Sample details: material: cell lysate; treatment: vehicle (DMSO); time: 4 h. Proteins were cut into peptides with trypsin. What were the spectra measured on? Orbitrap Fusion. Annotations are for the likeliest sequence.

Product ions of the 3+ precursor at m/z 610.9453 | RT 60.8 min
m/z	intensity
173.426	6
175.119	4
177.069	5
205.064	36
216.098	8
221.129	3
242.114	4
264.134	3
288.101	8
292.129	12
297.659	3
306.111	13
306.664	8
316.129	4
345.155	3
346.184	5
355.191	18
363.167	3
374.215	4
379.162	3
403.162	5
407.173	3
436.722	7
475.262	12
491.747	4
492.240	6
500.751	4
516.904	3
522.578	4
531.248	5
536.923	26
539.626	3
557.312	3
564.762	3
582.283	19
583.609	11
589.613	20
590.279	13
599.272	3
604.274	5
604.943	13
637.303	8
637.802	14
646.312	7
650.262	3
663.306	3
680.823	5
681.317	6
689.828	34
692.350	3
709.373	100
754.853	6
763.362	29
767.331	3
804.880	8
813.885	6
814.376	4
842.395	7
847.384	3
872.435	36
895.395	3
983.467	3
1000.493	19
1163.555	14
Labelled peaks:
y1 175.119
y3 374.215
y4 475.262
y5^2+ 306.664
y6 709.373
y6^2+ 355.191
y7 872.435
y7^2+ 436.722
y8 1000.493
y8^2+ 500.751
y9 1163.555
y9^2+ 582.283
y10^2+ 646.312
y11^2+ 689.828
y12^2+ 763.362
y13^2+ 813.885
y14^2+ 842.395
b2 205.064
b3 306.111
y5-H2O^2+ 297.659
y6-NH3 692.350
y6-H2O^2+ 346.184
y8-NH3 983.467
y8-H2O^2+ 491.747
y8-NH3^2+ 492.240
y10-H2O^2+ 637.303
y10-NH3^2+ 637.802
y11-H2O^2+ 680.823
y11-NH3^2+ 681.317
y12-NH3^2+ 754.853
y13-H2O^2+ 804.880
b3-CH4SO 242.114
b3-H2O 288.101
b6-CH4SO 604.274
b6-H2O 650.262
b7-CH4SO 767.331
b8-CH4SO 895.395
a2 177.069
precursor-CH4SO^3+ 589.613
precursor-H2O^3+ 604.943
internal SQ 216.098
internal QY-CO 264.134
internal QY 292.129
internal FSQ-H2O 345.155
internal FSQ 363.167
internal SQY 379.162
Top candidate: M(ox)GTFSQYQYPHTQAR
Assignment confidence: 99%
Chemical formula: C80H115N23O25S
Share of listed intensity explained: 84%
Bonds covered: 13 of 14
Order not fixed by the main ion series: Q13-A14